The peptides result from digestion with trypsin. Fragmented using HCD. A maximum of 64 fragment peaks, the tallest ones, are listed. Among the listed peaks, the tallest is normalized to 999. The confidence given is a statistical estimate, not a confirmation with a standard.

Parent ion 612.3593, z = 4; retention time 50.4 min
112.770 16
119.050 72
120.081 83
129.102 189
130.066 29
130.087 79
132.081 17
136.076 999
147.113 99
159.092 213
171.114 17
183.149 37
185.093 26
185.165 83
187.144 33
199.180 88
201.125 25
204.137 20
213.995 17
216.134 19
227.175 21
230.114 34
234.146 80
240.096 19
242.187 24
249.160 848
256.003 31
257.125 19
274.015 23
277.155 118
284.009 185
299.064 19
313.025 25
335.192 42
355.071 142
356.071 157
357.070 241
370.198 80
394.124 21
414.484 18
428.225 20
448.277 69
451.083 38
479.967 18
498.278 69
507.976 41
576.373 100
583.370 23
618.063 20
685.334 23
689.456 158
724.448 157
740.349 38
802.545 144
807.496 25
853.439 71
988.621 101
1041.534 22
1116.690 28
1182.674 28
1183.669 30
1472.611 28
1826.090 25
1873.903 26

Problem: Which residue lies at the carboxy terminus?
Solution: Lysine (K)

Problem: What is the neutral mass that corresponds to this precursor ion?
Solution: It is 2445.408 Da, since (m/z − 1.00728) × 4 gives that value.

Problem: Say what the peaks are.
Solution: y1 +K (147.113), y2 +S (234.146), y3 +T (335.192), y4 +L (448.277), y5 +K (576.373), y6 +I (689.456), y7 +L (802.545), y8 +W (988.621), b2 +YL (277.155), y1-H2O (129.102), y1-NH3 (130.087), y2-H2O (216.134), a2 (249.160), internal LI-CO (199.180), internal LI (227.175), internal TQ (230.114), internal IK (242.187), internal QQ (257.125), internal INNR (498.278), imm(Y) (136.076)

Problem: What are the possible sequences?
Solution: YLINNRLITTQQWLIKLTSK
Certainty: 99%

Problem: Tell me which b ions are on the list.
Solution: b2.

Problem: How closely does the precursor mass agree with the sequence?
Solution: We calculate m/z 612.3600, so the error is -1.1 ppm.